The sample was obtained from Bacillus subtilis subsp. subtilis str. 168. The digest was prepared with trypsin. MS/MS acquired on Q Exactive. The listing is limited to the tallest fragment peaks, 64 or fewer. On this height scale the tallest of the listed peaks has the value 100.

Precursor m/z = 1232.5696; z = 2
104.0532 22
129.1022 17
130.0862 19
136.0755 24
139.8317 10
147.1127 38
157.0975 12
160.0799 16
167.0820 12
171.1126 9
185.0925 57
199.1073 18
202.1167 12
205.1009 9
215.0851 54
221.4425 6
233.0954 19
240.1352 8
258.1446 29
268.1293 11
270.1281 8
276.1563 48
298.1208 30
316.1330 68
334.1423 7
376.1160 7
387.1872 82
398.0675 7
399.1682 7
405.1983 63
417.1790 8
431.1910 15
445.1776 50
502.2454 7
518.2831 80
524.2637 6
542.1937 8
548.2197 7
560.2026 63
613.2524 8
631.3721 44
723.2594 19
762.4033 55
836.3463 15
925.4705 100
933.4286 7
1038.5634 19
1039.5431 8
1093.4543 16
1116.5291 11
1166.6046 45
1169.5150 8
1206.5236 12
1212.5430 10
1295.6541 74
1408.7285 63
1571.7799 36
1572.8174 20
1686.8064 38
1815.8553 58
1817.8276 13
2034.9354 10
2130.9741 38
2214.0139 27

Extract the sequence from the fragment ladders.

Charge 2+ and m/z 1232.5696 put the neutral mass of the precursor at 2463.125 Da.

y ladder, starting at 19.018 for water plus a proton, read from the C-terminus:
y1 147.1127: +128.0949 = K
y2 276.1563: +129.0436 = E
y3 405.1983: +129.0420 = E
y4 518.2831: +113.0848 = L/I
y5 631.3721: +113.0890 = L/I
y6 762.4033: +131.0312 = M
y7 925.4705: +163.0672 = Y
y8 1038.5634: +113.0929 = L/I
y9 1166.6046: +128.0412 = Q
y10 1295.6541: +129.0495 = E
y11 1408.7285: +113.0744 = L/I
y12 1571.7799: +163.0514 = Y
y13 1686.8064: +115.0265 = D
y14 1815.8553: +129.0489 = E
y? 2130.9741: +315.1188 = a gap that may be E + W (this step gives no order)
From the last y ion to the intact peptide (MH+): 333.16 = a gap that may be F + W (this step gives no order)

b fragments, read from the N-terminus, starting with one proton (1.007):
b2 233.0954: +232.0881 = a gap that may be M + T (this step gives no order)
b3 334.1423: +101.0469 = T
b4 431.1910: +97.0487 = P

Given the precursor mass, the b ion at 431.1910 and the y ion at 1815.8553 break bonds that are 218.09 apart: a gap that may be A + F (this step gives no order)

Result: {232.0881}TP{218.09}EDYLEQLYMLLEEK, incomplete where a mass is shown. I and L are not distinguished.

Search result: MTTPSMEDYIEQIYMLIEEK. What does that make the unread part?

MT weighs 232.088, for the gap of 232.0881.
SM weighs 218.073, for the gap of 218.09.
The peptide's calculated mass is 2463.126 Da.

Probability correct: 99%
Peak annotations:
y7: 925.4705
y3-H2O: 387.1872
y4: 518.2831
y10: 1295.6541
b3-H2O: 316.1330
y11: 1408.7285
internal PSMED: 560.2026
y3: 405.1983
y14: 1815.8553
internal PS: 185.0925
y6: 762.4033
b2-H2O: 215.0851
internal PSME: 445.1776
y2: 276.1563
y9: 1166.6046
y5: 631.3721
y13: 1686.8064
y17: 2130.9741
y1: 147.1127
y12: 1571.7799
y2-H2O: 258.1446
y18-H2O: 2214.0139
Y immonium: 136.0755
M immonium: 104.0532
b2: 233.0954
y8: 1038.5634
y1-NH3: 130.0862
internal TP: 199.1073
y1-H2O: 129.1022
b4: 431.1910
internal PS-H2O: 167.0820
internal PS-CO: 157.0975
y18++: 1116.5291
a2: 205.1009
internal TP-CO: 171.1126
internal TPSM: 417.1790
internal MED: 376.1160
b3: 334.1423